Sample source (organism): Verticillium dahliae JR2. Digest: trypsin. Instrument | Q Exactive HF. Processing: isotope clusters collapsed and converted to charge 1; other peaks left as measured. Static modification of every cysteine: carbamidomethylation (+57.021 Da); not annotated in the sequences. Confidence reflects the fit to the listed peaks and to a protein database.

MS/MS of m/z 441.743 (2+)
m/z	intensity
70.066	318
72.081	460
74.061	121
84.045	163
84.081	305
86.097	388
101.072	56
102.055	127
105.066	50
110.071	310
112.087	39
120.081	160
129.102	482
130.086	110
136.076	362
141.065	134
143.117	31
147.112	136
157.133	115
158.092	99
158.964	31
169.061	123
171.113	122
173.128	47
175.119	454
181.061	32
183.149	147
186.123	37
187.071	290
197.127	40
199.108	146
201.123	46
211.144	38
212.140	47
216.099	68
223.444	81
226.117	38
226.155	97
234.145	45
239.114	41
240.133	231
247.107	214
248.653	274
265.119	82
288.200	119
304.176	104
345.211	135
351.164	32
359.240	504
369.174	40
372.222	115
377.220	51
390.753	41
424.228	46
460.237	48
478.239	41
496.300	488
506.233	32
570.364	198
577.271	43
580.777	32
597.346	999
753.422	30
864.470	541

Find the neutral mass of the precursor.
881.471 Da, found by subtracting 1.00728 from the m/z and multiplying the difference by 2.

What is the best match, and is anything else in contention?
EGVTHALR - secure, 99%

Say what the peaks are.
175.119 [y_1]; 288.200 [y_2]; 359.240 [y_3]; 496.300 [y_4]; 248.653 [y_4^2+]; 597.346 [y_5]; 377.220 [y_7^2+]; 187.071 [b_2]; 158.092 [y_1-NH3]; 169.061 [b_2-H2O]; 369.174 [b_4-H2O]; 506.233 [b_5-H2O]; 577.271 [b_6-H2O]; 102.055 [a_1]; 173.128 [int(VT-CO)]; 201.123 [int(VT)]; 239.114 [int(TH)]; 72.081 [immonium V]; 74.061 [immonium T]; 84.045 [immonium E-H2O]; 86.097 [immonium L/I]; 110.071 [immonium H]; 112.087 [immonium R-NH3]

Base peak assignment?
Ion y_5 is the peak at m/z 597.346: the last 5 residues (THALR), charge 1+.